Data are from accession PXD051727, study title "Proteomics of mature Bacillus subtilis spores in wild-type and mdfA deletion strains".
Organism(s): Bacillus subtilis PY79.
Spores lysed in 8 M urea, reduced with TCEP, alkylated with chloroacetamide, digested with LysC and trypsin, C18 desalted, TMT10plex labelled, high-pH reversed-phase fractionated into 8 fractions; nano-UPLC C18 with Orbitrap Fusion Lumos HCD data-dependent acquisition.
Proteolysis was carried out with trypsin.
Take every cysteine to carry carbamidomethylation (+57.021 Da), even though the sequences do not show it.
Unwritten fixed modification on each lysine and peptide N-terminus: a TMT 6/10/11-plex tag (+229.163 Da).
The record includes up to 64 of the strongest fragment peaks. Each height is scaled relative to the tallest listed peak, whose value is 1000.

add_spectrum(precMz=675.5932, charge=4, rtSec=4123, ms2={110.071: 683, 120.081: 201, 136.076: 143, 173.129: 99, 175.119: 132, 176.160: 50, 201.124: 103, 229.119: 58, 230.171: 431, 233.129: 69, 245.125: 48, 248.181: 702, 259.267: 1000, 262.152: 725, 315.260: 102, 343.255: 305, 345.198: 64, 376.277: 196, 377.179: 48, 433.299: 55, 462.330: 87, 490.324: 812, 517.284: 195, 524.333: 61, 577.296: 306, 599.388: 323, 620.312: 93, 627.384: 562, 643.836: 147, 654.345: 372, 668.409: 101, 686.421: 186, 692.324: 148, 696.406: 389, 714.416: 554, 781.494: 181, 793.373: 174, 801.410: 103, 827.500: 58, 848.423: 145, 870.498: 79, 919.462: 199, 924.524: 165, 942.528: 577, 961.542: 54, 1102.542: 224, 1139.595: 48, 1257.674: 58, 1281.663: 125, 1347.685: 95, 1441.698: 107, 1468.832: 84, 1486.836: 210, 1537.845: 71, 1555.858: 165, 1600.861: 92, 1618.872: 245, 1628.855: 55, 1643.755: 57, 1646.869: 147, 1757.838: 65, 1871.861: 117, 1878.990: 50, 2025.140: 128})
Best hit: GTEHFVSDLHGEYQAFQHVLR (probable, 90%)
Monoisotopic mass: 2698.3455 Da | Error: -0.7 ppm | Share of listed intensity explained: 21% | Backbone bonds with an ion: 8 of 20 | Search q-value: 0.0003 | Measured neutral mass: 2698.344 Da | Residues whose order the peaks leave open: G1-E3, V6-D8, L9-H10, G11-Q14, A15-Q17, H18-L20
Fragment ions: 175.119 = y1 | 524.333 = y4 | 870.498 = y7 | 1347.685 = y11 | 517.284 = b3 | 654.345 = b4 | 801.410 = b5 | 1102.542 = b8 | 848.423 = y14-NH3++ | 110.071 = immonium H | 120.081 = immonium F | 136.076 = immonium Y | 230.171 = whole tag